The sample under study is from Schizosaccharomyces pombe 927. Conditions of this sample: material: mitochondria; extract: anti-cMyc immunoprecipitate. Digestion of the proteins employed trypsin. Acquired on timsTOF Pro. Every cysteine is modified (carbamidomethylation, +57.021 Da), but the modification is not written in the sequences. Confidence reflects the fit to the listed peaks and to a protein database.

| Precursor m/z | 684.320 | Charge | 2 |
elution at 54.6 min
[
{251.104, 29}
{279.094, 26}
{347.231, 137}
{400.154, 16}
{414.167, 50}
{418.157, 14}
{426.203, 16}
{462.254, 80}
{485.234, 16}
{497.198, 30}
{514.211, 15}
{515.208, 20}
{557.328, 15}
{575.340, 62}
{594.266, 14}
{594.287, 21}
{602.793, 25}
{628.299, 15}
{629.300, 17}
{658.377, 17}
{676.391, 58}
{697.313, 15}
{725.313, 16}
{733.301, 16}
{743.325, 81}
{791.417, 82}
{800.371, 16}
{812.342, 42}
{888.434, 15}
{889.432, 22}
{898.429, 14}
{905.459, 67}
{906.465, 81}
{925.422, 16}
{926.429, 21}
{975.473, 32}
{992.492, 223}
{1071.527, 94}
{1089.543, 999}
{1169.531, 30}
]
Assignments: 347.231 is y3+; 462.254 is y4+; 575.340 is y5+; 676.391 is y6+; 791.417 is y7+; 905.459 is y8+; 992.492 is y9+; 1089.543 is y10+; 602.793 is y11++; 279.094 is b2+; 557.328 is y5-H2O+; 658.377 is y6-H2O+; 888.434 is y8-NH3+; 975.473 is y9-NH3+; 1071.527 is y10-H2O+; 251.104 is a2+; 418.157 is internal-SNDT; 515.208 is internal-PSNDT; 628.299 is internal-PSNDTI
Candidate: YDPSNDTIDSIK
Reliability: 99%
Mods: none; Formula: C58H90N14O24; Theoretical neutral mass: 1366.6252 Da; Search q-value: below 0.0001; Source protein: Oxysterol-binding protein-like protein 1 (obp1, O94512); Residues: 369-380; Taxon: Schizosaccharomyces pombe; Neutral mass: 1366.625 Da; Order not shown by the fragments: S10-K12